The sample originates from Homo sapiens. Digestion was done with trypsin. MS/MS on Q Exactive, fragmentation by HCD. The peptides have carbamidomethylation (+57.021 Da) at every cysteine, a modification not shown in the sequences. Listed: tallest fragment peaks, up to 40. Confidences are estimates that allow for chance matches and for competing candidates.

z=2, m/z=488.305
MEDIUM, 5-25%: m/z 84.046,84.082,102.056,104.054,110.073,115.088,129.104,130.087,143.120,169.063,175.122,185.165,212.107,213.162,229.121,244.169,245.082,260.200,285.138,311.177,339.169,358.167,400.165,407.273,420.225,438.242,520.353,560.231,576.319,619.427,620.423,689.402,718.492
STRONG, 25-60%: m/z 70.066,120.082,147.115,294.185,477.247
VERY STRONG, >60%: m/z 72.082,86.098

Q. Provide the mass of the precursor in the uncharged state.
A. With 1.00728 as the proton mass, (m/z − 1.00728) × 2 = 974.595 Da.

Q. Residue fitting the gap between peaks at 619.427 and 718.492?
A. The observed gap, 99.065, agrees with the residue mass of valine (V), 99.068.

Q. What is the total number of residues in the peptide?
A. Its length is 9 residues.

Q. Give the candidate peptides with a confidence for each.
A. EGAVVIIFK
Reliability: 99%

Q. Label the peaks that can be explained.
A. immonium V = 72.082 | immonium L/I = 86.098 | immonium F = 120.082 | y1 = 147.115 | y2 = 294.185 | y5 = 619.427 | y4 = 520.353 | y1-H2O = 129.104 | y3 = 407.273 | b4-H2O = 339.169 | immonium K-NH3 = 84.082 | a1 = 102.056 | immonium E-H2O = 84.046 | int VI = 213.162 | y1-NH3 = 130.087 | b2-H2O = 169.063 | y6 = 718.492 | b5-H2O = 438.242

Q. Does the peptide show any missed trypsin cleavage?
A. Missed sites: 0.

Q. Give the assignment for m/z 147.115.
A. The peak at m/z 147.115 is assigned to y1, which represents the last residue (K), charge 1+.

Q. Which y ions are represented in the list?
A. y1, y2, y3, y4, y5 and y6.